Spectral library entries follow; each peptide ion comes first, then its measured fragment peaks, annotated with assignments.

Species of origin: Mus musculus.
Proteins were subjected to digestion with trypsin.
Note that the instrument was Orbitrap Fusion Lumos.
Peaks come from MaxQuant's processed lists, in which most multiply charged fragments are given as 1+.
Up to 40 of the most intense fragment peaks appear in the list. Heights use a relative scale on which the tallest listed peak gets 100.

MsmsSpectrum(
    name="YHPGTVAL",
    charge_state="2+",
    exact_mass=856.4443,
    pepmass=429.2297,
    mz_array=[110.071, 120.081, 129.102, 132.102, 136.076, 143.118, 144.048, 155.082, 157.134, 166.061, 175.119, 203.139, 235.119, 238.119, 256.130, 273.134, 283.177, 284.103, 301.130, 309.193, 311.172, 327.203, 337.187, 341.019, 355.196, 359.029, 398.240, 408.224, 426.234, 444.294, 538.241, 556.251, 572.351, 600.344, 609.310, 627.324, 637.309, 655.320, 685.434, 686.421],
    intensity_array=[12.33, 10.12, 4.93, 68.95, 6.16, 6.01, 5.37, 7.60, 10.16, 12.70, 11.87, 30.42, 5.28, 29.61, 26.61, 19.18, 5.02, 33.28, 100.00, 12.01, 5.03, 14.97, 19.02, 5.49, 15.93, 25.02, 10.63, 9.51, 8.83, 8.25, 21.09, 13.53, 11.98, 5.18, 6.02, 9.50, 14.59, 13.55, 5.67, 5.44],
    assignment=["immonium H", "", "", "y(1)", "immonium Y", "", "", "internal-PG", "", "", "", "y(2)", "internal-HP", "internal-PGT-H2O", "internal-PGT", "a(2)", "", "", "b(2)", "", "", "", "", "", "internal-PGTV", "", "", "", "internal-PGTVA", "", "b(5)-H2O", "b(5)", "", "", "", "a(6)", "b(6)-H2O", "b(6)", "", ""]
)
Estimated probability: 0.98

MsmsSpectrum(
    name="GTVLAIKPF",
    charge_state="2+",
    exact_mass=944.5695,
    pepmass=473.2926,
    mz_array=[110.071, 113.071, 120.081, 129.102, 131.082, 141.066, 157.134, 159.077, 173.129, 178.053, 178.263, 185.129, 185.165, 212.140, 213.160, 226.155, 240.135, 242.187, 254.149, 258.145, 259.181, 263.139, 284.197, 298.214, 310.166, 313.224, 329.183, 371.228, 373.224, 391.235, 414.270, 424.254, 426.309, 450.753, 504.318, 505.276, 575.355, 644.389, 688.438, 704.414],
    intensity_array=[2.99, 3.96, 7.62, 100.00, 8.70, 11.16, 8.70, 12.12, 4.87, 5.95, 7.31, 17.21, 21.89, 6.01, 12.04, 6.87, 67.92, 27.08, 6.19, 9.67, 5.99, 89.55, 12.76, 8.70, 15.67, 7.50, 2.90, 3.36, 4.67, 34.59, 3.64, 5.33, 3.99, 2.84, 8.20, 3.65, 23.38, 3.90, 17.15, 4.40],
    assignment=["", "", "immonium F", "", "a(2)", "b(2)-H2O", "internal-LA-CO", "b(2)", "", "", "", "internal-LA", "internal-VL-CO", "", "internal-VL", "internal-KP", "b(3)-H2O", "internal-IK", "", "b(3)", "", "y(2)", "internal-VLA", "internal-LAI", "", "internal-AIK", "", "b(4)", "y(3)-H2O", "y(3)", "", "b(5)-H2O", "internal-LAIK", "", "y(4)", "", "y(5)", "", "y(6)", ""]
)
Estimated probability: 0.99

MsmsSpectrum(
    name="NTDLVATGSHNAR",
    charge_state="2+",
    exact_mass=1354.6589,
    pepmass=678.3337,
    mz_array=[129.102, 136.076, 175.119, 178.053, 178.265, 203.102, 210.025, 216.098, 254.151, 268.141, 278.113, 331.126, 426.197, 435.226, 444.210, 467.753, 468.255, 502.729, 563.297, 565.275, 607.776, 641.314, 649.006, 650.365, 657.359, 657.682, 660.321, 661.309, 742.363, 806.397, 813.396, 820.366, 838.367, 912.468, 948.985, 1006.515, 1025.558, 1128.592, 1140.582, 1309.779],
    intensity_array=[12.12, 9.10, 8.29, 9.22, 15.36, 5.98, 8.07, 17.98, 18.90, 6.96, 7.05, 15.01, 6.62, 35.28, 6.83, 9.15, 12.19, 7.24, 10.59, 100.00, 5.20, 10.02, 7.76, 28.66, 6.45, 5.52, 12.21, 5.32, 12.43, 16.43, 46.26, 16.09, 5.17, 21.88, 6.27, 6.10, 7.72, 5.19, 12.24, 14.91],
    assignment=["", "", "y(1)", "", "", "", "", "b(2)", "", "", "", "b(3)", "b(4)-H2O", "", "b(4)", "", "", "", "", "", "", "y(6)", "", "", "", "", "", "", "y(7)", "", "y(8)", "", "", "y(9)", "", "", "y(10)", "", "y(11)", ""]
)
Estimated probability: 0.99

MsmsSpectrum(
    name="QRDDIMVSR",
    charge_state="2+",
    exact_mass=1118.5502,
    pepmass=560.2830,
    mz_array=[129.101, 130.085, 141.101, 147.112, 169.096, 169.132, 175.118, 197.127, 200.138, 201.122, 228.132, 245.124, 268.162, 315.164, 361.216, 410.237, 428.248, 492.257, 515.216, 525.263, 542.285, 551.272, 605.338, 628.299, 691.331, 720.361, 759.339, 796.345, 820.369, 835.386, 853.363, 858.403, 893.500, 945.436, 990.552, 1084.516, 1092.553, 1102.527, 1119.553, 1631.794],
    intensity_array=[2.25, 1.13, 1.36, 2.35, 2.06, 1.48, 4.13, 1.24, 1.62, 1.36, 1.27, 1.77, 1.88, 1.31, 1.20, 1.26, 2.71, 2.50, 3.67, 1.16, 2.71, 13.17, 5.72, 1.60, 2.00, 1.87, 3.96, 1.30, 1.10, 4.08, 1.28, 1.96, 2.98, 1.71, 6.41, 5.27, 4.71, 12.60, 100.00, 8.07],
    assignment=["", "", "", "", "", "", "y(1)", "", "", "", "", "y(2)-NH3", "", "", "y(3)", "", "", "y(4)", "b(4)", "", "", "prec-H2O 2+", "y(5)", "b(5)", "", "y(6)", "b(6)", "", "", "y(7)", "", "b(7)", "", "b(8)", "", "", "", "", "prec", ""]
)
Estimated probability: 0.99